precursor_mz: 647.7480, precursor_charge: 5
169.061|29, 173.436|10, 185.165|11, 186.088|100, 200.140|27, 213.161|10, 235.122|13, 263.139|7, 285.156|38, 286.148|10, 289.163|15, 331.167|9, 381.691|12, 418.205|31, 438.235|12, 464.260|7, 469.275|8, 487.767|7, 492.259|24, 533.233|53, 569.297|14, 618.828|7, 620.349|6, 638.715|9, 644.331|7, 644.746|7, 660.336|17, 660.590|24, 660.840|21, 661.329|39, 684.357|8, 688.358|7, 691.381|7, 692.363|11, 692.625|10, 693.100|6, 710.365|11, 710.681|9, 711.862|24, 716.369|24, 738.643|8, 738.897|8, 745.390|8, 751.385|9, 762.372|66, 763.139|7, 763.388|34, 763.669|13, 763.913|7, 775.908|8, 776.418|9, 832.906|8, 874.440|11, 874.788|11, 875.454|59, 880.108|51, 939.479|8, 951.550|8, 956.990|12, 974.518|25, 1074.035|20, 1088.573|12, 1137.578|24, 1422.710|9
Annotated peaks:
289.163 y3 +GGR
418.205 y4 +E
533.233 y5 +D
661.329 y6 +K
331.167 y6++
762.372 y7 +T
381.691 y7++
875.454 y8 +L
438.235 y8++
974.518 y9 +V
487.767 y9++
1137.578 y10 +Y
569.297 y10++
618.828 y11++ +V
1422.710 y13 +GE
711.862 y13++
775.908 y14++ +K
956.990 y17++ +TNF
1074.035 y19++ +PH
716.369 y19+++
880.108 y24+++
186.088 b2 +GQ
285.156 b3 +V
469.275 b5 +LA
951.550 b10
169.061 b2-NH3
644.331 precursor-NH3^5
185.165 internal VL-CO
200.140 internal AK
213.161 internal VL
263.139 internal VY
492.259 internal PGSIH
Suggested sequence: GQVLAKPGSIHPHTNFKGEVYVLTKDEGGR (secure)
Mods: none
Chemical formula: C144H228N42O43
Calculated mass: 3233.6945 Da
Mass error: +2.8 ppm
Protein: Elongation factor Tu (tuf, Q8R603)
Protein positions: 290-319
Neutral mass: 3233.704 Da

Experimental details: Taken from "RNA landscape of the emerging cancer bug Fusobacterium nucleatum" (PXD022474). The sample is from Fusobacterium nucleatum subsp. nucleatum ATCC 23726. Recorded for this sample: strain: ATCC 23726. Digest: trypsin. Precursors were fragmented using HCD; instrument: Orbitrap Fusion.